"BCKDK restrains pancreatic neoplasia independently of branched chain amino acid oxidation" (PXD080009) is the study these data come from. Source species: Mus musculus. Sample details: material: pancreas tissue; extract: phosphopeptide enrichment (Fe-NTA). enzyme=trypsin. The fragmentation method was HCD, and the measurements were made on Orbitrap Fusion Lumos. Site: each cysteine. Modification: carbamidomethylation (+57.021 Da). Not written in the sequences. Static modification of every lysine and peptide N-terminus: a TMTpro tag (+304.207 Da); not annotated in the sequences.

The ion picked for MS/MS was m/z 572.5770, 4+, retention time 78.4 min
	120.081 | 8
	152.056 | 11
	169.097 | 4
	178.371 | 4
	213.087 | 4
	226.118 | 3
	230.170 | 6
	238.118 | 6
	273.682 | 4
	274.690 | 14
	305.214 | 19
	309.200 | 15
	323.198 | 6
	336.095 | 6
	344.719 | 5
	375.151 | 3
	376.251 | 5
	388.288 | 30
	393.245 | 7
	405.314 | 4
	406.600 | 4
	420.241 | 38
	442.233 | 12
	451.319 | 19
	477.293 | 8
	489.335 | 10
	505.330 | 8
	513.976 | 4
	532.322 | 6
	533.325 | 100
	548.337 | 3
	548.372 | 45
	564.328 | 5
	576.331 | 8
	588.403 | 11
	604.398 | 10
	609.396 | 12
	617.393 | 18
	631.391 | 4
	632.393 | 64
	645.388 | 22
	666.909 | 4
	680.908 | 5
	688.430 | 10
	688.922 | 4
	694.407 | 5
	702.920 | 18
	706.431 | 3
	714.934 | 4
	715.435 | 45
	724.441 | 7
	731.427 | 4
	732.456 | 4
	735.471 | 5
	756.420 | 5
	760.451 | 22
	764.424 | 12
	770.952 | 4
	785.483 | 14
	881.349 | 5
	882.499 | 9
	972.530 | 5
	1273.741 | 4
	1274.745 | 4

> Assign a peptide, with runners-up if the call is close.
1. DLVQPDKPAS[Phospho]PK - 99%

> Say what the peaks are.
int(PA) 169.097
int(PD) 213.087
int(QP) 226.118
y2(2+) 274.690
intact tag 305.214
y3-H3PO4(2+) 309.200
int(PAS[Phospho]) 336.095
y4-H3PO4(2+) 344.719
y5-H3PO4(2+) 393.245
b1 420.241
y5(2+) 442.233
y1 451.319
a2 505.330
b2 533.325
int(DK) 548.337
y2 548.372
a3 604.398
y6-H3PO4(2+) 609.396
y3-H3PO4 617.393
b3 632.393
int(PDK) 645.388
y7-H3PO4(2+) 666.909
y4-H3PO4 688.430
b7-NH3(2+) 694.407
b7(2+) 702.920
y8-H3PO4(2+) 715.435
a4 732.456
b4 760.451
y8(2+) 764.424
y5-H3PO4 785.483
b6 972.530

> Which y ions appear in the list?
y1, y2, y5 and y8.

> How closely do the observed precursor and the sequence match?
A theoretical m/z of 572.5774 puts the error at -0.8 ppm.

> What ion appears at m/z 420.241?
The signal at m/z 420.241 corresponds to b1, namely the first residue (D), charge 1+.

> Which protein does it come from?
Zinc finger CCCH domain-containing protein 14 (Zc3h14, Q8BJ05), residues 506 to 517.